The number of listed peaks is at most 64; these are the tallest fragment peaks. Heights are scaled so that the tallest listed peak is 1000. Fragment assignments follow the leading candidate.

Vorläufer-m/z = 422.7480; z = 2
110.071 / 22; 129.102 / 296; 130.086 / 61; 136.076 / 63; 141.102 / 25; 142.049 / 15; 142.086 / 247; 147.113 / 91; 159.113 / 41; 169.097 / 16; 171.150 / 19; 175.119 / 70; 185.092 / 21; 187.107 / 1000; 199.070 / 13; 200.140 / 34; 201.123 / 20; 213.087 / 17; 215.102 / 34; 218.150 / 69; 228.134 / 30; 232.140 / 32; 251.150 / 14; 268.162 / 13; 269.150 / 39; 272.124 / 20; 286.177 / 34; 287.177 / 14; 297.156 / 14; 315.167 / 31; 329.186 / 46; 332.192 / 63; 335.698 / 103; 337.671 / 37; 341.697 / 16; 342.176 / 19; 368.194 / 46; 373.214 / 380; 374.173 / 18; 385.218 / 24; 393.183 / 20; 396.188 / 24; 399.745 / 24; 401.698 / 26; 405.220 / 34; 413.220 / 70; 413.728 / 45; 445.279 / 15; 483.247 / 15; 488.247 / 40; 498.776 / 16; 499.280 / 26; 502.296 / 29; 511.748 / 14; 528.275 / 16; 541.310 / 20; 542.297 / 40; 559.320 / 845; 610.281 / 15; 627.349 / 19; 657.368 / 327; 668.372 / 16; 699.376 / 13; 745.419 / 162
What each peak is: 147.11 y1, 218.15 y2, 332.19 y3, 445.28 y4, 502.30 y5, 559.32 y6, 745.42 y7, 373.21 y7²⁺, 286.18 b2, 627.35 b6, 129.10 y1-H2O, 130.09 y1-NH3, 200.14 y2-H2O, 201.12 y2-NH3, 315.17 y3-NH3, 542.30 y6-NH3, 268.16 b2-H2O, 269.15 b2-NH3, 228.13 GGL internal, 342.18 GGLN internal
Sequence: VK(+58.01)GGLNAK (75%)
Observed mass: 843.481 Da

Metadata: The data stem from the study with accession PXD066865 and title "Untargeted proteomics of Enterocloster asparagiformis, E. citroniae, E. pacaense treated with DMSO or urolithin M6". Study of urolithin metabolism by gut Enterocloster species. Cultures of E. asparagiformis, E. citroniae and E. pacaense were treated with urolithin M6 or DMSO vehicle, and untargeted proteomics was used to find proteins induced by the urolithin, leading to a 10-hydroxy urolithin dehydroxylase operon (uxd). Sample details: material: cell lysate; treatment: vehicle (DMSO); time: 4 h. Digestion protease: trypsin. What were the spectra measured on? Orbitrap Fusion.